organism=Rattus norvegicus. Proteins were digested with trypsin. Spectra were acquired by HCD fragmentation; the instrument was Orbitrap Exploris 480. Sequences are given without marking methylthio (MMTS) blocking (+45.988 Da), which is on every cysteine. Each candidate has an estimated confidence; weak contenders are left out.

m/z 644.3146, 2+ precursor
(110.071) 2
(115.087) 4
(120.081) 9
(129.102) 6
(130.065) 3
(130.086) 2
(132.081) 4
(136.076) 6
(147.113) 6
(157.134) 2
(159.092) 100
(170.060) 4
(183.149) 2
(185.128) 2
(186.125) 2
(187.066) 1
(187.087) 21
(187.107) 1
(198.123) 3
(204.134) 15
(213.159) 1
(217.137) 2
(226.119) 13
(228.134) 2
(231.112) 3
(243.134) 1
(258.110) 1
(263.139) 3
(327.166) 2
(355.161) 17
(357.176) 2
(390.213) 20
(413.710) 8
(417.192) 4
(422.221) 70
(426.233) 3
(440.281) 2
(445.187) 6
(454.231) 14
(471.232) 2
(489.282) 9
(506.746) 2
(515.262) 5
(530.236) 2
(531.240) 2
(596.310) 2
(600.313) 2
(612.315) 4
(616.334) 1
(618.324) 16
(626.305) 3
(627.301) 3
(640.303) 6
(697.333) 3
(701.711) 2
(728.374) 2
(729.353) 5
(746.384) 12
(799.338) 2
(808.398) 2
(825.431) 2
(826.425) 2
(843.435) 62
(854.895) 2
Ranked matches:
- (-17.03)-QFWPQEVWGK 0.99
Monoisotopic mass: 1286.6084 Da | Precursor mass error: +4.8 ppm | Explained intensity: 81% | Bonds covered: 8 of 9 | Organism: Rattus norvegicus | Stretches of unproven order: Q1-F2
Fragment annotation: F immonium 120.081; y1-H2O 129.102; y1-NH3 130.086; y1 147.113; W immonium 159.092; y2-H2O 186.125; y2-NH3 187.107; internal PQ-CO 198.123; y2 204.134; internal PQ 226.119; a2 231.112; internal QE 258.110; internal PQE 355.161; internal QEV 357.176; y3 390.213; y7-NH3 2+ 413.710; a3 417.192; y7 2+ 422.221; b3 445.187; internal PQEV 454.231; y4 489.282; y8-NH3 2+ 506.746; y8 2+ 515.262; y5-H2O 600.313; y5 618.324; internal PQEVWG 697.333; y6-H2O 728.374; y6-NH3 729.353; y6 746.384; b6 799.338; y7-H2O 825.431; y7 843.435